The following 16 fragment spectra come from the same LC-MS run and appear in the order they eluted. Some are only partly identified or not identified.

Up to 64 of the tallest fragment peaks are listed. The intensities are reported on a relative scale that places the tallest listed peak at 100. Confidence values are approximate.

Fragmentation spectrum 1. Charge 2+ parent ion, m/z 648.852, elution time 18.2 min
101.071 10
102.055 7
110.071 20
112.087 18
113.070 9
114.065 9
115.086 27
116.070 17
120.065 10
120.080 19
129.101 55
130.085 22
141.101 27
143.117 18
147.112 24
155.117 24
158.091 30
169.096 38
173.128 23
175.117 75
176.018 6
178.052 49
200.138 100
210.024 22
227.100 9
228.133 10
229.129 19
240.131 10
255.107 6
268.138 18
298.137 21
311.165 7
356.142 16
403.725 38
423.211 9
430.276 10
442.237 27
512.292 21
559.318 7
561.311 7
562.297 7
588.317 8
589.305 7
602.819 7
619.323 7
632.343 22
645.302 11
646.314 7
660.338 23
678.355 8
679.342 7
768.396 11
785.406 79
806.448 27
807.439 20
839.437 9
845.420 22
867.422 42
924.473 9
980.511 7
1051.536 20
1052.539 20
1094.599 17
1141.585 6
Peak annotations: imm(Q) at 101.071 | imm(E) at 102.055 | imm(R-NH3) at 112.087 | y1-NH3 at 158.091 | y1 at 175.117 | a2 at 200.138 | b2 at 228.133 | y2-NH3 at 229.129 | int(PEE) at 356.142 | y4 at 430.276 | b4 at 512.292 | y5 at 559.318 | y7 at 785.406 | a7 at 839.437 | b7 at 867.422 | b8 at 980.511 | b9 at 1051.536 | y9-NH3 at 1052.539
ID: [Carbamidomethyl]-GLQRPEEIAAR
Conf.: 0.70
Lower-ranked matches: none

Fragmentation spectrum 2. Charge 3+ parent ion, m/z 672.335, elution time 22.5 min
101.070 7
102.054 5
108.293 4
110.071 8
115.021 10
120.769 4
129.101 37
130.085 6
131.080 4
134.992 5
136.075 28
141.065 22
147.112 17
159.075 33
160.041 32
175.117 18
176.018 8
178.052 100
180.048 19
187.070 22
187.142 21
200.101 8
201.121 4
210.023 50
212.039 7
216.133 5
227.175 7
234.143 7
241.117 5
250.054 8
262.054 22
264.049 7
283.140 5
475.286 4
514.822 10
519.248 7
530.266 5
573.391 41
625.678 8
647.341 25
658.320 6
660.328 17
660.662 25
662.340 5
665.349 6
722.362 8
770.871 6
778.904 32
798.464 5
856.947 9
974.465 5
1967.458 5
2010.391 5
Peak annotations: imm(Q) at 101.070 | imm(E) at 102.054 | y1-H2O at 129.101 | y1-NH3 at 130.085 | y1 at 147.112 | a2 at 159.075 | b2 at 187.070 | y2-H2O at 216.133 | y2 at 234.143 | y5 at 647.341 | y12^2+ at 722.362 | y13^2+ at 778.904 | y15^2+ at 856.947
ID: GEDGVLNVTRPNDERQSK selected as M+1
Conf.: 0.90
Lower-ranked matches: none
Monoisotopic mass: 2012.9875 Da | Explained intensity: 27% | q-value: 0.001 | Protein's organism: Streptomyces coelicolor

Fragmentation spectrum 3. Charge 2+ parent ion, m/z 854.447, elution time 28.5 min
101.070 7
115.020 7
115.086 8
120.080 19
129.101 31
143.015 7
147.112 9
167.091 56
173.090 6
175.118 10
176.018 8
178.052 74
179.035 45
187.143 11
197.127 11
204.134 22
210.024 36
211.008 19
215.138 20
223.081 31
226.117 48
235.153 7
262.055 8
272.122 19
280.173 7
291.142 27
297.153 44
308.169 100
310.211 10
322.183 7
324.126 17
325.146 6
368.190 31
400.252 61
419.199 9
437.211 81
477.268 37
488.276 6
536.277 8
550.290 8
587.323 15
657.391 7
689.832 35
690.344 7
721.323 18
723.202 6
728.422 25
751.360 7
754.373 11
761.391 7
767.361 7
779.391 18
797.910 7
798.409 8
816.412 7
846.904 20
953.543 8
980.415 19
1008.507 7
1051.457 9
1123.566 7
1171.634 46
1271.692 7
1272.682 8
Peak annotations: imm(Q) at 101.070 | y1-H2O at 129.101 | y1 at 147.112 | a2 at 280.173 | b2 at 308.169 | b3-H2O at 419.199 | b3 at 437.211 | y4 at 488.276 | b4 at 550.290 | b6-H2O at 761.391 | b6 at 779.391 | y13^2+ at 797.910 | y7-H2O at 798.409 | y7 at 816.412 | y11 at 1271.692
ID: IH[Carbamidomethyl]EIQTIEQANQVK
Conf.: 0.70
Lower-ranked matches: none

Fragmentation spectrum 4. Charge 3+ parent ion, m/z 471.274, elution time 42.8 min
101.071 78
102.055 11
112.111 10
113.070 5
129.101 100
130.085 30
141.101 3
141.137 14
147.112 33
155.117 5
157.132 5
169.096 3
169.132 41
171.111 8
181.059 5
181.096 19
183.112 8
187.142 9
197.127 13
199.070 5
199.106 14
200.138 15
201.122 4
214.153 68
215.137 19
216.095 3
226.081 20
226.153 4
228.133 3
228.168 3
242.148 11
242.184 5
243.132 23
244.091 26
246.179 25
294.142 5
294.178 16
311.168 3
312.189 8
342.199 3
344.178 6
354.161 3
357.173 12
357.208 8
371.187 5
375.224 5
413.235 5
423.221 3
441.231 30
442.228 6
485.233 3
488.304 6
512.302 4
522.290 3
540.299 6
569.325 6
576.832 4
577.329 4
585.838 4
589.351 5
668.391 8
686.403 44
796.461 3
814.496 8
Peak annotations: a1 at 101.071 | imm(E) at 102.055 | y1-H2O at 129.101 | y1-NH3 at 130.085 | y1 at 147.112 | a2 at 214.153 | y2-H2O at 228.168 | b2 at 242.148 | y2 at 246.179 | int(PTL-H2O) at 294.178 | int(PTL) at 312.189 | int(LEV) at 342.199 | int(TLE) at 344.178 | int(LEN) at 357.173 | y3-H2O at 357.208 | b3 at 371.187 | y3 at 375.224 | int(PTLE) at 441.231 | b4 at 485.233 | y4 at 488.304 | int(PTLEV) at 540.299 | y10-H2O^2+ at 576.832 | y10-H2O^2+ 13C at 577.329 | y10^2+ at 585.838 | y5 at 589.351 | y6-H2O at 668.391 | y6 at 686.403 | y7 at 814.496
ID: [Carbamidomethyl]-ALENIKPTLEVK
Conf.: 0.70
Lower-ranked matches: none

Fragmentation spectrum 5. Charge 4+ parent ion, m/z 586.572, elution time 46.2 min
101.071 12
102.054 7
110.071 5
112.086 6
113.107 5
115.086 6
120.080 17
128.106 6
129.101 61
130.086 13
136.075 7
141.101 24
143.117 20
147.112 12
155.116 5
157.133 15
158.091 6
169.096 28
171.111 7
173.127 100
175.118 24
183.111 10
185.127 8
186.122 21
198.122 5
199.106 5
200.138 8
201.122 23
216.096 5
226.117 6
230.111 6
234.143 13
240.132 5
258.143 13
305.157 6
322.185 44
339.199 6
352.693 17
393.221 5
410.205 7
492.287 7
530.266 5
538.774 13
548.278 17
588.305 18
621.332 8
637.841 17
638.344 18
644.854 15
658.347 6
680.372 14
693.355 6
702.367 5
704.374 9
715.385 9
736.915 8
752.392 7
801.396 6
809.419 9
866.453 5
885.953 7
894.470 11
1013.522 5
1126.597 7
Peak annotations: imm(Q) at 101.071 | imm(E) at 102.054 | imm(R-NH3) at 112.086 | imm(F) at 120.080 | int(LG-CO) at 143.117 | y1-NH3 at 158.091 | int(LG) at 171.111 | a2 at 173.127 | y1 at 175.118 | b2-H2O at 183.111 | b2 at 201.122 | int(NT) at 216.096 | y3^2+ at 226.117 | int(TQ) at 230.111 | b3-H2O at 240.132 | b3 at 258.143 | y2-NH3 at 305.157 | y2 at 322.185 | y5^2+ at 352.693 | y6^2+ at 410.205 | y4-H2O at 530.266 | y8^2+ at 538.774 | y4 at 548.278 | y9^2+ at 588.305 | y10^2+ at 637.841 | y10^2+ 13C at 638.344 | y16^3+ at 658.347 | y11-NH3^2+ at 693.355 | y5 at 704.374 | y12^2+ at 752.392 | y6-H2O at 801.396 | y13^2+ at 809.419 | y15-NH3^2+ at 885.953 | y15^2+ at 894.470
ID: SLGLK[Carbamidomethyl]GINTQVVKEDRPEFR
Conf.: 0.60
Lower-ranked matches: [Carbamidomethyl]-SLGLKGINTQVVKEDRPEFR, 0.10

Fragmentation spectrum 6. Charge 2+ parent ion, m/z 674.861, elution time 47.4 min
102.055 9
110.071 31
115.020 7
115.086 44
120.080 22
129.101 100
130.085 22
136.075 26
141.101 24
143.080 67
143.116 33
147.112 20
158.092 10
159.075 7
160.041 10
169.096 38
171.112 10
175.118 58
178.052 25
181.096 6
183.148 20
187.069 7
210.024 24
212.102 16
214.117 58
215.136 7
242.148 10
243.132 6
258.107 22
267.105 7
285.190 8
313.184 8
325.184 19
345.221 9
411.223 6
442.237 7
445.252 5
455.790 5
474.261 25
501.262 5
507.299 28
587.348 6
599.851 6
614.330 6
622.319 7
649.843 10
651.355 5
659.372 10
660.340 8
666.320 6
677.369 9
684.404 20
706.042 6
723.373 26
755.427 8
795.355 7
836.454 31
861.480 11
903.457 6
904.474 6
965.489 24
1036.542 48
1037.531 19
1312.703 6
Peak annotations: imm(E) at 102.055 | a2 at 115.086 | imm(F) at 120.080 | b2 at 143.080 | y1-NH3 at 158.092 | y1 at 175.118 | b3 at 214.117 | int(AAV) at 242.148 | a4 at 285.190 | b4 at 313.184 | y3 at 507.299 | y4 at 622.319 | y5 at 723.373 | y6 at 836.454 | y7 at 965.489 | y8 at 1036.542
ID: AAAVAELTDK[Carbamidomethyl]FR
Conf.: 0.75
Lower-ranked matches: none

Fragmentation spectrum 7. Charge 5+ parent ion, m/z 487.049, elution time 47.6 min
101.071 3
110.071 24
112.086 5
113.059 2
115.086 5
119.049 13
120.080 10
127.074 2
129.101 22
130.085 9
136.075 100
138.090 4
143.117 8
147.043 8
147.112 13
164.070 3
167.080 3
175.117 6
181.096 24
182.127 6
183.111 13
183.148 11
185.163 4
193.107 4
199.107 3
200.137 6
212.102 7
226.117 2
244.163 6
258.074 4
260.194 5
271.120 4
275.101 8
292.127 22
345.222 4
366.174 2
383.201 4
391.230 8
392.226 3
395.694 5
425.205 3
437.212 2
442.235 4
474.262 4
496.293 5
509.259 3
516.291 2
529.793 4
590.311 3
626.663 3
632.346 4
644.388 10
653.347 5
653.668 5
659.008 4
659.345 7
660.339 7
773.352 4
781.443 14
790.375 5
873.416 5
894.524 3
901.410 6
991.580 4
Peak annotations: imm(Q) at 101.071 | imm(H) at 110.071 | imm(R-NH3) at 112.086 | imm(F) at 120.080 | y1-H2O at 129.101 | y1-NH3 at 130.085 | imm(Y) at 136.075 | y1 at 147.112 | y2 at 244.163 | b2-NH3 at 275.101 | b2 at 292.127 | int(PER) at 383.201 | int(HMR) at 425.205 | y8^2+ at 496.293 | y5 at 644.388 | y6 at 781.443 | y7 at 894.524 | y8 at 991.580
ID: YQVPERFEGGQM[Oxidation]PLHMRLPK selected as M+2
Conf.: 0.90
Lower-ranked matches: none
Monoisotopic mass: 2428.2144 Da | Explained intensity: 52% | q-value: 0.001 | Protein's organism: Streptomyces coelicolor

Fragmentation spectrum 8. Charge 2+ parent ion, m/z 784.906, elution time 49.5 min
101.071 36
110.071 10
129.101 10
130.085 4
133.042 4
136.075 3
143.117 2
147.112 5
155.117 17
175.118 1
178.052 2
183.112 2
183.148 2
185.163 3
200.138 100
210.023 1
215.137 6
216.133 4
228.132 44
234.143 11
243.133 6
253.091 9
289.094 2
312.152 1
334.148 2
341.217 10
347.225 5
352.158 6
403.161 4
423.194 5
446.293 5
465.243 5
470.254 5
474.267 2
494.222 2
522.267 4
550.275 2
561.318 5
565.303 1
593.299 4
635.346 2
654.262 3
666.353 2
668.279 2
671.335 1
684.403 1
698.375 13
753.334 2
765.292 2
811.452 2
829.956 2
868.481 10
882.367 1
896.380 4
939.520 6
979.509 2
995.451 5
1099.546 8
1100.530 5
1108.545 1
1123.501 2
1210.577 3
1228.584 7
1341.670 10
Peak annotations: a1 at 101.071 | imm(H) at 110.071 | y1-H2O at 129.101 | y1-NH3 at 130.085 | imm(C(cam)) at 133.042 | y1 at 147.112 | a2 at 200.138 | int(LE-CO) at 215.137 | y2-H2O at 216.133 | b2 at 228.132 | y2 at 234.143 | int(LE) at 243.133 | int(HD) at 253.091 | int(C[Carbamidomethyl]AG) at 289.094 | b3 at 341.217 | y3 at 347.225 | int(HDV) at 352.158 | int(LEC[Carbamidomethyl]) at 403.161 | int(GIHD) at 423.194 | y4 at 446.293 | int(IHDV) at 465.243 | b4 at 470.254 | y10^2+ at 550.275 | y5 at 561.318 | y12^2+ at 671.335 | y6 at 698.375 | y7 at 811.452 | y8 at 868.481 | y9 at 939.520 | y10 at 1099.546 | b10 at 1123.501 | y11-H2O at 1210.577 | y11 at 1228.584 | y12 at 1341.670
ID: [Carbamidomethyl]-AVLEC[Carbamidomethyl]AGIHDVLSK
Conf.: 0.70
Lower-ranked matches: none

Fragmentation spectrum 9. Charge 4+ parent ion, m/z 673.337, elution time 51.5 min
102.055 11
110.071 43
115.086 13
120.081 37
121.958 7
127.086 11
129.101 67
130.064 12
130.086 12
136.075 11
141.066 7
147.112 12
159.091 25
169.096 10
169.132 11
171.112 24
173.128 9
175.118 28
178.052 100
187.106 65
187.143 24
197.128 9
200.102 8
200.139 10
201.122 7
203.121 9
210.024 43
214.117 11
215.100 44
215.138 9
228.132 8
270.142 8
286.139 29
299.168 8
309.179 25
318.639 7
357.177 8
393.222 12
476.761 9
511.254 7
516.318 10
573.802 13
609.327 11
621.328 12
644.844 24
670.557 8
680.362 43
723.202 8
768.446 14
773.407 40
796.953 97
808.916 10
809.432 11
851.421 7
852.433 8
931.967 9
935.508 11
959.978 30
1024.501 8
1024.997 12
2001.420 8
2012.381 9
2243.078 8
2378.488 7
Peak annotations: imm(E) at 102.055 | imm(H) at 110.071 | imm(W) at 159.091 | y1 at 175.118 | a2 at 187.106 | int(AAG) at 200.102 | int(AAA) at 214.117 | b2 at 215.100 | b3 at 286.139 | b4 at 357.177 | y9^2+ at 476.761 | b6-H2O at 511.254 | y11^2+ at 573.802 | y12^2+ at 609.327 | y13^2+ at 644.844 | y14^2+ at 680.362 | y15^2+ at 773.407 | y16^2+ at 808.916 | y17^2+ at 852.433 | y9-NH3 at 935.508 | y20^2+ at 959.978 | y21^2+ at 1024.501 | y21^2+ 13C at 1024.997
ID: DVAAATLEGGTSAWAAAGHPVERPAGAR selected as M+1
Conf.: 0.99
Lower-ranked matches: none
Monoisotopic mass: 2688.3368 Da | Explained intensity: 41% | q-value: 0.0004 | Protein's organism: Streptomyces coelicolor

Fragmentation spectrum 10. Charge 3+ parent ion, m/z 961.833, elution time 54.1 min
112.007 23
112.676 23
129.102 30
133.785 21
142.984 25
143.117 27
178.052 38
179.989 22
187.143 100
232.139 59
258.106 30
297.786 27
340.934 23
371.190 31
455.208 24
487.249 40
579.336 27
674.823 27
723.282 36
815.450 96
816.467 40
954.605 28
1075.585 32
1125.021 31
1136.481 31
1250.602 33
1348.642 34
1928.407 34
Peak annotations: y2 at 232.139 | b3 at 258.106 | b4 at 371.190 | y13^2+ at 674.823 | y13 at 1348.642
ID: ADAIVIGVAKGAGGPSVAPGAEAVDKAYDGR selected as M+1
Conf.: 0.60
Lower-ranked matches: none

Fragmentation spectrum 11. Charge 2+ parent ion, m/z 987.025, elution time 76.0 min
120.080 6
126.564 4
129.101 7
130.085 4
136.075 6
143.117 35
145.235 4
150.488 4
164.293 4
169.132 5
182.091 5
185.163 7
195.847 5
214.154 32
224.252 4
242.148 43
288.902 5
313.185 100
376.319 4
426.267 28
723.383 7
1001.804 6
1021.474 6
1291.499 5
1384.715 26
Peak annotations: y1-H2O at 129.101 | y1-NH3 at 130.085 | imm(Y) at 136.075 | a1 at 143.117 | a2 at 214.154 | b2 at 242.148 | b3 at 313.185 | b4 at 426.267 | y14 at 1384.715
ID: [Carbamidomethyl]-LAALYPEGGEVTVEGLVAK
Conf.: 0.40
Lower-ranked matches: none

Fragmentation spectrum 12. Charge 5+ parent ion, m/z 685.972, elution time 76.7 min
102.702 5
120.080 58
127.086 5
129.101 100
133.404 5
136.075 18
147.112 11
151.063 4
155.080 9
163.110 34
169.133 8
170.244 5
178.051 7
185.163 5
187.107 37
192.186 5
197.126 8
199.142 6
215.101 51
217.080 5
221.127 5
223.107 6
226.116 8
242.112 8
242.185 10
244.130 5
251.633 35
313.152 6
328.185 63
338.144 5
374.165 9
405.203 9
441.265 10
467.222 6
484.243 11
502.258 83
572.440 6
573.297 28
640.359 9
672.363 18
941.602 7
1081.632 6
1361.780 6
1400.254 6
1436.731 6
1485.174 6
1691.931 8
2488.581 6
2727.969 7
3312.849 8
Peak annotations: imm(F) at 120.080 | int(PG-CO) at 127.086 | y1-H2O at 129.101 | imm(Y) at 136.075 | y1 at 147.112 | int(PG) at 155.080 | int(PV-CO) at 169.133 | a2 at 187.107 | int(PV) at 197.126 | int(VV) at 199.142 | b2 at 215.101 | int(SE) at 217.080 | int(APG) at 226.116 | int(PGS) at 242.112 | int(LK) at 242.185 | y2-NH3 at 244.130 | y5^2+ at 251.633 | b3 at 328.185 | y4 at 405.203 | b4 at 441.265 | y5-H2O at 484.243 | y5 at 502.258 | y6 at 573.297 | int(PVVSEK) at 640.359 | y7 at 672.363
ID: DVLLKPVVSEKSYALLDENKYTFVVAPGSNK selected as M+2
Conf.: 0.85
Lower-ranked matches: none
Monoisotopic mass: 3422.8337 Da | Explained intensity: 77% | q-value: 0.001 | Protein's organism: Streptomyces coelicolor

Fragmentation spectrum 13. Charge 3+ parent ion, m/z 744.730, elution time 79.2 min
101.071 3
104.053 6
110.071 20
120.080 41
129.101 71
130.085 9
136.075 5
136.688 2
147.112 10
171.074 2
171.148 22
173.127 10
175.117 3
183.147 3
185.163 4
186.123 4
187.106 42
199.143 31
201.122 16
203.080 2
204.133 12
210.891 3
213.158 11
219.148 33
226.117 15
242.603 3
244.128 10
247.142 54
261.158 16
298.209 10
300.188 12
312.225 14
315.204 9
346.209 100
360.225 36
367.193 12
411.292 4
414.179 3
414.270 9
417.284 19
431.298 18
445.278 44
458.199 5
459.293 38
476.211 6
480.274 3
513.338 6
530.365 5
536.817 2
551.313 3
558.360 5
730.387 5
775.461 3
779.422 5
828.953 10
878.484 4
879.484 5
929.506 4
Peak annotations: imm(M) at 104.053 | imm(H) at 110.071 | y1-H2O at 129.101 | y1-NH3 at 130.085 | imm(Y) at 136.075 | y1 at 147.112 | y2-H2O at 186.123 | y2-NH3 at 187.106 | y2 at 204.133 | y3 at 367.193 | b4-H2O at 458.199 | b4 at 476.211 | y4 at 480.274 | y5 at 551.313 | y14^2+ at 779.422 | y15^2+ at 828.953 | y16^2+ at 878.484
ID: MDKTVVVAVEDRVTHALYGK selected as M+1
Conf.: 0.90
Lower-ranked matches: none
Monoisotopic mass: 2230.1780 Da | Explained intensity: 26% | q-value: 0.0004 | Protein's organism: Streptomyces coelicolor

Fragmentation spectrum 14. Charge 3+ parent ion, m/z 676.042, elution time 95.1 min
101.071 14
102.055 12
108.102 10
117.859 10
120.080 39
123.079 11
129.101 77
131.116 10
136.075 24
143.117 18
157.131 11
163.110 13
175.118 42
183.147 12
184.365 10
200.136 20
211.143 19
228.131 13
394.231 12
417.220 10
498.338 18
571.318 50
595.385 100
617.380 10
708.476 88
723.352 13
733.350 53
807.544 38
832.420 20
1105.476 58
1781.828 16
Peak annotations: imm(E) at 102.055 | imm(Y) at 136.075 | a2 at 143.117 | y1 at 175.118 | int(LP-CO) at 183.147 | int(LP) at 211.143 | y4 at 498.338 | y5 at 595.385 | y6 at 708.476 | y7 at 807.544 | b10 at 1105.476
ID: AVDERDAYANLVLPPLLR selected as M+1
Conf.: 0.90
Lower-ranked matches: none
Monoisotopic mass: 2024.1055 Da | Explained intensity: 50% | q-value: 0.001 | Protein's organism: Streptomyces coelicolor

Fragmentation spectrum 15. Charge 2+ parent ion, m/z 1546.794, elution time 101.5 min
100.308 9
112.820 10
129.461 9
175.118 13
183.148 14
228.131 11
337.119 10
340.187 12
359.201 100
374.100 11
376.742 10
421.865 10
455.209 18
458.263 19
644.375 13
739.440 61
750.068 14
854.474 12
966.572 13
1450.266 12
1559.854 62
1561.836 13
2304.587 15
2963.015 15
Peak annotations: y1 at 175.118 | b2 at 228.131 | y3 at 359.201 | int(PIED) at 455.209 | y4 at 458.263 | y7 at 739.440 | y9 at 966.572
ID: INPIEDM[Oxidation]PFLEDGTPVDIILNPLAVPSR selected as M+1
Conf.: 0.50
Lower-ranked matches: none

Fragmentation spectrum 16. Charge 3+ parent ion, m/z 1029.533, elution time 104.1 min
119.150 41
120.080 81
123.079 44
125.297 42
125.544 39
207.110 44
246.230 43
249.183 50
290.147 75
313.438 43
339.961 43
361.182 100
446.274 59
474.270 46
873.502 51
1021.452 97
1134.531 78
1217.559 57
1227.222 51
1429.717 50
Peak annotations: imm(F) at 120.080 | b3 at 290.147 | b4 at 361.182 | a5 at 446.274 | b5 at 474.270 | y9 at 1021.452 | y10 at 1134.531
ID: AAFALPLAEAADAGVVAEGLLLGAYSFDAYK selected as M+2
Conf.: 0.60
Lower-ranked matches: none

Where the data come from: The sample comes from Streptomyces coelicolor A3(2). The sample: strain: A3(2); material: 70S ribosome fraction; genotype: wblC deletion mutant; treatment: tetracycline; dose: 0.25 µg/ml; time: 2 h. The peptides come from proteins digested with trypsin. Precursors were fragmented using HCD; instrument: Q Exactive.